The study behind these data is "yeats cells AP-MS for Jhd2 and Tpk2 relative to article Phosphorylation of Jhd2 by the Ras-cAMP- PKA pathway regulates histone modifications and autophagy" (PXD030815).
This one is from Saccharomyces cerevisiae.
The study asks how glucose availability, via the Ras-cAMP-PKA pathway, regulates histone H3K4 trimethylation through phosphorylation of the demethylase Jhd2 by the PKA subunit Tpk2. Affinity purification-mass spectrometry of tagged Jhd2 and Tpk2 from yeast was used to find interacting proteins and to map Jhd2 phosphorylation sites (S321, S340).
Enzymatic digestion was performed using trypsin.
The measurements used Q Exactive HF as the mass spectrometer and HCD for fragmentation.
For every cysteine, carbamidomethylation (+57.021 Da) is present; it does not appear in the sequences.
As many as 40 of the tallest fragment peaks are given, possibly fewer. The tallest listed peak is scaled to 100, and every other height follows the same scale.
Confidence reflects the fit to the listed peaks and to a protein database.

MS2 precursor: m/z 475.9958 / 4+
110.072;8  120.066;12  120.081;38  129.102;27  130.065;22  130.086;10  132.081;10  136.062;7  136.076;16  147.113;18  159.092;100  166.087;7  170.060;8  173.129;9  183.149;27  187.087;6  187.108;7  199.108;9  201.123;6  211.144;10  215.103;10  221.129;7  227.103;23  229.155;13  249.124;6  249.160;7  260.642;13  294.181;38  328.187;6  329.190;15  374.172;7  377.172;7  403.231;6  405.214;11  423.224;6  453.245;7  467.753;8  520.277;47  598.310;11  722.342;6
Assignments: y1 (147.113) | y2 (294.181) | y3 (423.224) | y4 (520.277) | y4++ (260.642) | b2 (211.144) | b8++ (467.753) | b10++ (598.310) | y1-H2O (129.102) | y1-NH3 (130.086) | y3-H2O (405.214) | a2 (183.149) | internal-PE-CO (199.108) | internal-TF-CO (221.129) | internal-PE (227.103) | internal-TF (249.124) | internal-PEF (374.172) | immonium H (110.072) | immonium F (120.081) | immonium W (159.092)
Peptide matches: {"PLDKEHLTFNWPEFK": "very high, 99%"}
Modified residues: none
Chemical formula: C91H129N21O24
Precursor mass error: +1.1 ppm
Backbone bonds with an ion: 7 of 14
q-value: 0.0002
Taxon: Saccharomyces cerevisiae
Peptide ends: one end was not made by the enzyme